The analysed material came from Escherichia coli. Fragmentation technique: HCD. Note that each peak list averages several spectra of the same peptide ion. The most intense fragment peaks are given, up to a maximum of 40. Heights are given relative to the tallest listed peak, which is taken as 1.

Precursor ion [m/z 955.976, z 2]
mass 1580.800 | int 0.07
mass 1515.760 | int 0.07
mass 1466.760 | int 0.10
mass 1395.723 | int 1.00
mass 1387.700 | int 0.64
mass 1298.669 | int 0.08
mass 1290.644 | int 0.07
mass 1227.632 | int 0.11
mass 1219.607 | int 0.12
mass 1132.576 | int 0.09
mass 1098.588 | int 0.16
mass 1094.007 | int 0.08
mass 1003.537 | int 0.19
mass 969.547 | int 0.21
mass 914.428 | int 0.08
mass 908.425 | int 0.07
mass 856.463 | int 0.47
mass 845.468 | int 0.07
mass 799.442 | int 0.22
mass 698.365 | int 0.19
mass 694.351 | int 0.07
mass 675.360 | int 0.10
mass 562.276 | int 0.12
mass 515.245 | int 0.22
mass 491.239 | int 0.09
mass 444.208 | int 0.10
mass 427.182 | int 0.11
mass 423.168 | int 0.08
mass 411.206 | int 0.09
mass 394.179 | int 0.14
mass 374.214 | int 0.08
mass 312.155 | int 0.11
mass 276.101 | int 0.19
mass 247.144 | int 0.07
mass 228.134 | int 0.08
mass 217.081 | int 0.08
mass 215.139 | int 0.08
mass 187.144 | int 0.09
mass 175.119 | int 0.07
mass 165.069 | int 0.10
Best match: DTIN[+0.9840]APAEELGPSQLAQR
Estimated confidence: 0.99
Formula: C80H131N23O31 | Calculated mass: 1909.9381 Da | Share of listed intensity explained: 51% | Bonds covered: 11 of 17 | Protein match: Peptidase B (pepB, P37095)
Peak assignments: [(175.119, "y1+"), (187.144, "int. TI-CO"), (215.139, "int. TI"), (217.081, "b2+"), (312.155, "b3-H2O+"), (374.214, "y3+"), (427.182, "b4-H2O+"), (698.365, "y13++"), (799.442, "y7+"), (856.463, "y8+"), (969.547, "y9+"), (1098.588, "y10+"), (1227.632, "y11+"), (1298.669, "y12+"), (1395.723, "y13+"), (1466.760, "y14+")]